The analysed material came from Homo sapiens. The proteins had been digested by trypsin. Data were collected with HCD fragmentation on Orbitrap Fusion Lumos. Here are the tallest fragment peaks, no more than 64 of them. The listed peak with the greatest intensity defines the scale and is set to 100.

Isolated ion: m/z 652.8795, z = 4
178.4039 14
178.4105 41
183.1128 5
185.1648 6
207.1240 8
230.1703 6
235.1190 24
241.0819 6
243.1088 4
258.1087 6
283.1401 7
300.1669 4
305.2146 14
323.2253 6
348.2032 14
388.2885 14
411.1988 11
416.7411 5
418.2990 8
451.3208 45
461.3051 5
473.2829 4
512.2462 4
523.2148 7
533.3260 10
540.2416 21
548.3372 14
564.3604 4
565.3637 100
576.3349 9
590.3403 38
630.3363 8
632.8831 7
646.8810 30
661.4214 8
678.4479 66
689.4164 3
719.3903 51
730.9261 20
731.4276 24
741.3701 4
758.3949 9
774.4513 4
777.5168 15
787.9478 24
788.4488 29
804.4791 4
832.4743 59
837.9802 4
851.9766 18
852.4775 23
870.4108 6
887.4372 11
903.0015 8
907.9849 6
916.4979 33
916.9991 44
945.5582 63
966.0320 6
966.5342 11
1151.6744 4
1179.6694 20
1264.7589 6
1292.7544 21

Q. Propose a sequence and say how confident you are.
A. [TMTpro]-LDGEIIPHIPANQEVLNK[TMTpro] (prob. 99%)

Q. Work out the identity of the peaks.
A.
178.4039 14 n/a
178.4105 41 n/a
183.1128 5 n/a
185.1648 6 n/a
207.1240 8 internal PH-CO
230.1703 6 n/a
235.1190 24 internal PH
241.0819 6 n/a
243.1088 4 internal NQ
258.1087 6 internal QE
283.1401 7 internal PAN
300.1669 4 n/a
305.2146 14 whole tag
323.2253 6 n/a
348.2032 14 internal IPH
388.2885 14 n/a
411.1988 11 internal PANQ
416.7411 5 n/a
418.2990 8 b1
451.3208 45 y1
461.3051 5 n/a
473.2829 4 n/a
512.2462 4 n/a
523.2148 7 n/a
533.3260 10 b2
540.2416 21 internal PANQE
548.3372 14 y2-NH3
564.3604 4 n/a
565.3637 100 y2
576.3349 9 n/a
590.3403 38 n/a
630.3363 8 internal PHIPAN
632.8831 7 n/a
646.8810 30 b9(2+)
661.4214 8 y3-NH3
678.4479 66 y3
689.4164 3 n/a
719.3903 51 b4
730.9261 20 b11(2+)
731.4276 24 b11(2+)+i
741.3701 4 n/a
758.3949 9 n/a
774.4513 4 n/a
777.5168 15 y4
787.9478 24 b12(2+)
788.4488 29 b12(2+)+i
804.4791 4 a5
832.4743 59 b5
837.9802 4 n/a
851.9766 18 b13(2+)
852.4775 23 b13(2+)+i
870.4108 6 n/a
887.4372 11 n/a
903.0015 8 n/a
907.9849 6 b14-NH3(2+)
916.4979 33 b14(2+)
916.9991 44 b14(2+)+i
945.5582 63 b6
966.0320 6 b15(2+)
966.5342 11 b15(2+)+i
1151.6744 4 a8
1179.6694 20 b8
1264.7589 6 a9
1292.7544 21 b9

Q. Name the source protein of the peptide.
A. Adenylosuccinate synthetase isozyme 2 (ADSS2, P30520), residues 380 to 397.

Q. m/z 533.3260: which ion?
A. Peak at m/z 533.3260, assigned b2: the first 2 residues (LD), charge 1+.

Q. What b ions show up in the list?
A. b1, b2, b4, b5, b6, b8, b9, b11, b12, b13, b14 and b15.

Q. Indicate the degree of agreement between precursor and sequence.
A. Calculated m/z 652.8793 implies an error of +0.3 ppm.